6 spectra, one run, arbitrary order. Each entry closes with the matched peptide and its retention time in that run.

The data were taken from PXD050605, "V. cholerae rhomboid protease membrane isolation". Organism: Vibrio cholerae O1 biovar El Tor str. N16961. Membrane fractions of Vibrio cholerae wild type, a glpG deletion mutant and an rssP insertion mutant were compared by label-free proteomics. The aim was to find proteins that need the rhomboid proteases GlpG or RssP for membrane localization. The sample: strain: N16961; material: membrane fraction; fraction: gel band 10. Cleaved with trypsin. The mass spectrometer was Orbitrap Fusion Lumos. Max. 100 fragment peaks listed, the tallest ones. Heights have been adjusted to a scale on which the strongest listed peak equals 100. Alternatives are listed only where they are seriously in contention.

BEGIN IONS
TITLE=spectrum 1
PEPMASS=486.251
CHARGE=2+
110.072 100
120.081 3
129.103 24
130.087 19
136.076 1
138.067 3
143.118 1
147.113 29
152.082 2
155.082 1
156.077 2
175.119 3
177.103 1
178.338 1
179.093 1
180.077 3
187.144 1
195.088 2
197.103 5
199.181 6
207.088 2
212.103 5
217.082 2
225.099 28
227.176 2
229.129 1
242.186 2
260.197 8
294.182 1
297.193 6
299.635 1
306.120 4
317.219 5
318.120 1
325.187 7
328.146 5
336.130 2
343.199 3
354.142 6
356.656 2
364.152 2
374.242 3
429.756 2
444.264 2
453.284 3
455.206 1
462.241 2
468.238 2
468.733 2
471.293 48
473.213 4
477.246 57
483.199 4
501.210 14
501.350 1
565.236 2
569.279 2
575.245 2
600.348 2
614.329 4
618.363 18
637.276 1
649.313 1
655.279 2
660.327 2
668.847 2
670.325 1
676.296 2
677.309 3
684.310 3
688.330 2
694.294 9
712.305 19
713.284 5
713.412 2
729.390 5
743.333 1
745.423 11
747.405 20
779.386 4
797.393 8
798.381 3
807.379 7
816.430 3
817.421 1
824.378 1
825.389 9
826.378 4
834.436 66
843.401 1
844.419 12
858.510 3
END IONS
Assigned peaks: {"y1 +K": 147.113, "y2 +L": 260.197, "y3 +G": 317.219, "y4 +G": 374.242, "y5 +P": 471.293, "y6 +F": 618.363, "y7 +E": 747.405, "y8 +S": 834.436, "b2 +HS": 225.099, "b3 +E": 354.142, "b4 +F": 501.210, "b5++ +P": 299.635, "b6 +G": 655.279, "b6++": 328.146, "b7 +G": 712.305, "b7++": 356.656, "b8 +L": 825.389, "y1-H2O": 129.103, "y1-NH3": 130.087, "y2-H2O": 242.186, "y7-H2O": 729.390, "y8-H2O": 816.430, "b2-H2O": 207.088, "b3-H2O": 336.130, "b4-H2O": 483.199, "b6-H2O": 637.276, "b7-H2O": 694.294, "b8-H2O": 807.379, "a2": 197.103, "a4": 473.213, "a7": 684.310, "a8": 797.393, "parent-H2O++": 477.246, "int. PG": 155.082, "int. PGG": 212.103, "int. SE": 217.082, "int. PGGL": 325.187, "int. SEF": 364.152, "H immonium": 110.072, "F immonium": 120.081}
Peptide call: HSEFPGGLK
Est. probability: 0.99
Recorded at 14.7 min

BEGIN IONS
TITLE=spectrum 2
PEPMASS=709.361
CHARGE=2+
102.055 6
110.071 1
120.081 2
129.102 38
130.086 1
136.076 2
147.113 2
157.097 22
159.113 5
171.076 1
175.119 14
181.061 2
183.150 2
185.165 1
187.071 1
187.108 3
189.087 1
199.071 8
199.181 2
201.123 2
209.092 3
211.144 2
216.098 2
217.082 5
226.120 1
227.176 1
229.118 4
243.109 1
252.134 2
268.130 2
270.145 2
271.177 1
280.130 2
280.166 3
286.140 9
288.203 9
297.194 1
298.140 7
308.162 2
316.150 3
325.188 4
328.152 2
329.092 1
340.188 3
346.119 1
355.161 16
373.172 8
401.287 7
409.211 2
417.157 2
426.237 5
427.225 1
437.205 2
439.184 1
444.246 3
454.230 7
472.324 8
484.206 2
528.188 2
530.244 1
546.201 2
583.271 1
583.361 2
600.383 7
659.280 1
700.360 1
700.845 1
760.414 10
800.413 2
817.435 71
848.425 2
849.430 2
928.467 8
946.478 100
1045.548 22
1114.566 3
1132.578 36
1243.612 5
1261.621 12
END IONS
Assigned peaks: {"y1 +R": 175.119, "y2 +L": 288.203, "y3 +L": 401.287, "y4 +A": 472.324, "y5 +Q": 600.383, "y6 +C[+57.0215]": 760.414, "y7 +G": 817.435, "y8 +E": 946.478, "y9 +V": 1045.548, "y10 +S": 1132.578, "y11 +E": 1261.621, "b2 +GV": 157.097, "b3 +E": 286.140, "b4 +S": 373.172, "y2-NH3": 271.177, "y5-NH3": 583.361, "y7-NH3": 800.413, "y8-H2O": 928.467, "y10-H2O": 1114.566, "b3-H2O": 268.130, "b4-H2O": 355.161, "b5-H2O": 454.230, "b6-H2O": 583.271, "a2": 129.102, "parent-H2O++": 700.360, "parent-NH3++": 700.845, "int. SV-CO": 159.113, "int. EG": 187.071, "int. SV": 187.108, "int. ES-CO": 189.087, "int. ES-H2O": 199.071, "int. LL-CO": 199.181, "int. VE-CO": 201.123, "int. ES": 217.082, "int. LL": 227.176, "int. VE": 229.118, "int. VES-H2O": 298.140, "int. VES": 316.150, "int. GC[+57.0215]Q": 346.119, "int. GC[+57.0215]QA": 417.157, "E immonium": 102.055}
Peptide call: GVESVEGC[+57.0215]QALLR
Est. probability: 0.99
Recorded at 19.1 min

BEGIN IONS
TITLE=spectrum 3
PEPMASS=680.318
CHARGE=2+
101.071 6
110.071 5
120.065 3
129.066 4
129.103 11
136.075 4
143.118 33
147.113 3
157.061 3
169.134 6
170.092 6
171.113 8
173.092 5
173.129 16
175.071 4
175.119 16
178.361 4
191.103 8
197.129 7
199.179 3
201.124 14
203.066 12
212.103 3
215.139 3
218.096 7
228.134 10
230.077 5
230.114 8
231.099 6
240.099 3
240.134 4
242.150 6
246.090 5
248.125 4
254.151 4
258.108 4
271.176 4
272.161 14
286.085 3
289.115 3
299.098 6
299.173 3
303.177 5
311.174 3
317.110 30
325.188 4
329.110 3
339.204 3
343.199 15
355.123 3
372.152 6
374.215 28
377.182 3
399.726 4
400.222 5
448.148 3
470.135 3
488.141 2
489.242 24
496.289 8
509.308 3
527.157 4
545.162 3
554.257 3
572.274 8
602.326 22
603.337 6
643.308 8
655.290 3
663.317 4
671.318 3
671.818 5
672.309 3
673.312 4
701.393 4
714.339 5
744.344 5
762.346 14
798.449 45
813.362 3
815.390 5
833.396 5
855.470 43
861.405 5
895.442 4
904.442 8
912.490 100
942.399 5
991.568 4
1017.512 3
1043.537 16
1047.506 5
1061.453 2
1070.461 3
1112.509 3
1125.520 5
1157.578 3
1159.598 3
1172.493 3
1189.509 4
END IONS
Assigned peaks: {"y1 +R": 175.119, "y2 +Q": 303.177, "y3 +A": 374.215, "y4 +D": 489.242, "y5 +I": 602.326, "y6 +V": 701.393, "y7 +P": 798.449, "y7++": 399.726, "y8 +G": 855.470, "y9 +G": 912.490, "y10 +M": 1043.537, "y11 +N": 1157.578, "b2 +SD": 203.066, "b3 +N": 317.110, "b4 +M": 448.148, "b3-H2O": 299.098, "b5-NH3": 488.141, "b6-NH3": 545.162, "a2": 175.071, "a3": 289.115, "parent-H2O++": 671.318, "int. PV-CO": 169.134, "int. PV": 197.129, "int. GGP": 212.103, "int. NM-CO": 218.096, "int. DN": 230.077, "int. NM": 246.090, "int. GPV": 254.151, "int. GGPV": 311.174, "Q immonium": 101.071, "parent-H2O++ 13C": 671.818}
Peptide call: SDNMGGPVIDAQR
Est. probability: 0.99
Recorded at 16.1 min

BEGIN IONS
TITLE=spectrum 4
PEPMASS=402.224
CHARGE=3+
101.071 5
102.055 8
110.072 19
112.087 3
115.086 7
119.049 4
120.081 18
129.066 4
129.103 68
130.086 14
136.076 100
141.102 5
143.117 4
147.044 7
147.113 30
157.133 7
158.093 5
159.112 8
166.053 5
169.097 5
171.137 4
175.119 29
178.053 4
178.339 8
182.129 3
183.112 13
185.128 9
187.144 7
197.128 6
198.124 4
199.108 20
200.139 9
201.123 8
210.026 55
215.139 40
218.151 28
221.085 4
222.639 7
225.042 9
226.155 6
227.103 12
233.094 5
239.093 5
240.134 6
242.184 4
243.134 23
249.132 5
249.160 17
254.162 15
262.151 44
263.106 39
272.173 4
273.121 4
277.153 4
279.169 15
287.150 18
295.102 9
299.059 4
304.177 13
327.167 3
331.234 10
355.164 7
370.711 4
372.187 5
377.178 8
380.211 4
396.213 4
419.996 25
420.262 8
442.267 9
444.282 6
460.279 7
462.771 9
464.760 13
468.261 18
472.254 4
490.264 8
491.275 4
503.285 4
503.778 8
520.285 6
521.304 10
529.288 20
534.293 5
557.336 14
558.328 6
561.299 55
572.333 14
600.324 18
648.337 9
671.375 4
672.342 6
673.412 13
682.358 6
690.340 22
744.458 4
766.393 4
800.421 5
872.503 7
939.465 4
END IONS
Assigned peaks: {"y1 +K": 147.113, "y2 +A": 218.151, "y3 +I": 331.234, "y4 +E": 460.279, "y5 +P": 557.336, "y5++": 279.169, "y6 +N": 671.375, "y7 +E": 800.421, "y8++ +K": 464.760, "y9++ +L": 521.304, "b2 +YL": 277.153, "b4 +KE": 534.293, "b5 +N": 648.337, "y1-H2O": 129.103, "y1-NH3": 130.086, "y2-H2O": 200.139, "y2-NH3": 201.123, "y4-H2O": 442.267, "a2": 249.160, "int. KEN": 372.187, "E immonium": 102.055, "Y immonium": 136.076}
Peptide call: YLKENPEIAK
Est. probability: 0.99
Recorded at 13.6 min

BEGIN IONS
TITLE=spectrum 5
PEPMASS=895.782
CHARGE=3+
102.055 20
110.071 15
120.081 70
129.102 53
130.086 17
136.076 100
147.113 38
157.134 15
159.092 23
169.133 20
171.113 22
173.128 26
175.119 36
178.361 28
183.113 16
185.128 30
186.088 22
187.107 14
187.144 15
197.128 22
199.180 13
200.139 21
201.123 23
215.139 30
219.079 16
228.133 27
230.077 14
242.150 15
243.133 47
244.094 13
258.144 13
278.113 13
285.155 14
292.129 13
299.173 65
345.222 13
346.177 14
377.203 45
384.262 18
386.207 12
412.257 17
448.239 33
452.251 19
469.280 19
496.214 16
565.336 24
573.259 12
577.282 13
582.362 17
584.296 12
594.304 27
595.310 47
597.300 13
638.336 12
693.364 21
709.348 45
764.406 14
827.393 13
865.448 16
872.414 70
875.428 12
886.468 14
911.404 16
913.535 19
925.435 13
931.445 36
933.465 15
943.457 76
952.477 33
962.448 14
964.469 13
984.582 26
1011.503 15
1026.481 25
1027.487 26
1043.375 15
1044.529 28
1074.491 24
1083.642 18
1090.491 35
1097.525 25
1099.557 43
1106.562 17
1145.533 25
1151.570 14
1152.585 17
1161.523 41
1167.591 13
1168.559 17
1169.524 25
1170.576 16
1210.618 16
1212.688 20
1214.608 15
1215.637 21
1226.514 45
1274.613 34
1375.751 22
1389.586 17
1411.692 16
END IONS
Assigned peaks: {"y1 +K": 147.113, "y3 +TE": 377.203, "y4 +A": 448.239, "y5 +F": 595.310, "y6 +N": 709.348, "y7 +Y": 872.414, "y8 +A": 943.457, "y9 +M[+15.9949]": 1090.491, "y10 +A": 1161.523, "y11 +L": 1274.613, "b2 +LA": 185.128, "b3 +N": 299.173, "b4 +I": 412.257, "b5 +G": 469.280, "b6 +L": 582.362, "y1-H2O": 129.102, "y1-NH3": 130.086, "y2-H2O": 258.144, "y6-H2O++": 346.177, "y8-H2O": 925.435, "y10-CH4SO": 1097.525, "y11-CH4SO": 1210.618, "b5-NH3": 452.251, "b6-NH3": 565.336, "b11-H2O": 1151.570, "b11-NH3": 1152.585, "a2": 157.134, "a4": 384.262, "int. NIG": 285.155, "int. NASL": 386.207, "E immonium": 102.055, "F immonium": 120.081, "Y immonium": 136.076, "W immonium": 159.092}
Peptide call: LANIGLWENASLELAM[+15.9949]AYNFATEK
Est. probability: 0.99
Recorded at 25.0 min

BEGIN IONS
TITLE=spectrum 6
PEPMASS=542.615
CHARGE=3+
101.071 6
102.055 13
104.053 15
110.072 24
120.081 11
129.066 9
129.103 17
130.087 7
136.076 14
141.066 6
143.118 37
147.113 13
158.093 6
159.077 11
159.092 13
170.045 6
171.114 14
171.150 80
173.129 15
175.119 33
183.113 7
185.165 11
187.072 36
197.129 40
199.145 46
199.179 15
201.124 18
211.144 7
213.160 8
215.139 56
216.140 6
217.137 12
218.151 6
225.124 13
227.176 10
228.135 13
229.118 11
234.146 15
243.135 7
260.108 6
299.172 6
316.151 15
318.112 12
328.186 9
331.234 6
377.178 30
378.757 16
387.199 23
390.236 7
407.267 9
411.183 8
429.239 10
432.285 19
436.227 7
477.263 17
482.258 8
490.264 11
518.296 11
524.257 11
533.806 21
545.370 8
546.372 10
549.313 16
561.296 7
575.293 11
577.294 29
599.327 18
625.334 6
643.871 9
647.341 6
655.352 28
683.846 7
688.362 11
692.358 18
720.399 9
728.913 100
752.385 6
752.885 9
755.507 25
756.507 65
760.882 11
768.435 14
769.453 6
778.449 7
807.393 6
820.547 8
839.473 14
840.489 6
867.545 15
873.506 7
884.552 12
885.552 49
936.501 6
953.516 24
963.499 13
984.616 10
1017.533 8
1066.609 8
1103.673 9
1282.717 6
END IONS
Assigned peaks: {"y1 +K": 147.113, "y2 +S": 234.146, "y4 +GV": 390.236, "y5 +Q": 518.296, "y6 +H": 655.352, "y6++": 328.186, "y7 +L": 768.435, "y8 +A": 839.473, "y9 +N": 953.516, "y9++": 477.263, "y10 +L": 1066.609, "y10++": 533.806, "y11++ +M": 599.327, "y13++ +GE": 692.358, "b2 +EI": 243.135, "y1-H2O": 129.103, "y1-NH3": 130.087, "y9-NH3": 936.501, "y13-NH3++": 683.846, "b2-H2O": 225.124, "b4-H2O": 411.183, "a1": 102.055, "a2": 215.139, "int. LNA": 299.172, "int. GEM": 318.112, "Q immonium": 101.071, "M immonium": 104.053, "H immonium": 110.072}
Peptide call: EIGEMLNALHQGVSK
Est. probability: 0.99
Likely interfering peptide: VVEPLITLAK, 2+, precursor 541.84. Ions: b2 199.145, y2 218.151, y3 331.234, y4 432.285, y5 545.370, y7 755.507, y8 884.552
Recorded at 21.4 min